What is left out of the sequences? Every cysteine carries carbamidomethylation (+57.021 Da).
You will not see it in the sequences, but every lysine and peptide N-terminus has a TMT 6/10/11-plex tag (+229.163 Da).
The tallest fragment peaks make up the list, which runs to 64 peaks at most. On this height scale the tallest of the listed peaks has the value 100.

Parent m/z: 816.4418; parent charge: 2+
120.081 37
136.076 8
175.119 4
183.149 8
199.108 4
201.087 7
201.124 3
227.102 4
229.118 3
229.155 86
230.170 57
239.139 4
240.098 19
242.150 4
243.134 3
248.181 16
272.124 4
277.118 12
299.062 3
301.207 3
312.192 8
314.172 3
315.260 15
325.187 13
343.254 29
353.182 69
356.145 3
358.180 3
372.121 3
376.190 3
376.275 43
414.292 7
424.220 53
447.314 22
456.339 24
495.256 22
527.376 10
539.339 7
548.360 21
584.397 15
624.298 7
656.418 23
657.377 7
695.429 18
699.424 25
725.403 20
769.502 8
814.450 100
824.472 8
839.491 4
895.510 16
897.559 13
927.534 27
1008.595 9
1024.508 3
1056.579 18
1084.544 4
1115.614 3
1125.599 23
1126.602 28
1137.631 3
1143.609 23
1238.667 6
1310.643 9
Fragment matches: 229.16 -> y2 +PI, 376.19 -> y3 +M(+15.99), 343.25 -> b1 +I, 456.34 -> b2 +L, 584.40 -> b3 +Q, 699.42 -> b4 +D, 814.45 -> b5 +D, 927.53 -> b6 +I, 1056.58 -> b7 +E, 1143.61 -> b8 +S, 312.19 -> y3-CH4SO, 358.18 -> y3-H2O, 1125.60 -> b8-H2O, 315.26 -> a1, 1115.61 -> a8, 230.17 -> intact tag, 1126.60 -> b8-H2O 13C
Peptide: ILQDDIESLM(+15.99)PI
Match confidence: very strong, 99%
Monoisotopic mass: 1630.8691 Da; Explained intensity: 46%; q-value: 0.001; Protein: NAD-dependent malic enzyme, mitochondrial (ME2, P23368); Residues: 99-110; Organism: Homo sapiens; Measured neutral mass: 1630.869 Da; Cleavage: one end was not made by the enzyme

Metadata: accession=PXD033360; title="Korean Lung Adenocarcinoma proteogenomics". The origin of the sample is Homo sapiens. Conditions of this sample: material: lung tissue; clinical group: never-smoker lung adenocarcinoma without EGFR or ALK alteration; extract: tryptic peptides, high-pH reversed-phase fraction, global proteome; fraction: 4. Protease for the digest: trypsin. Which instrument and fragmentation? Q Exactive and HCD.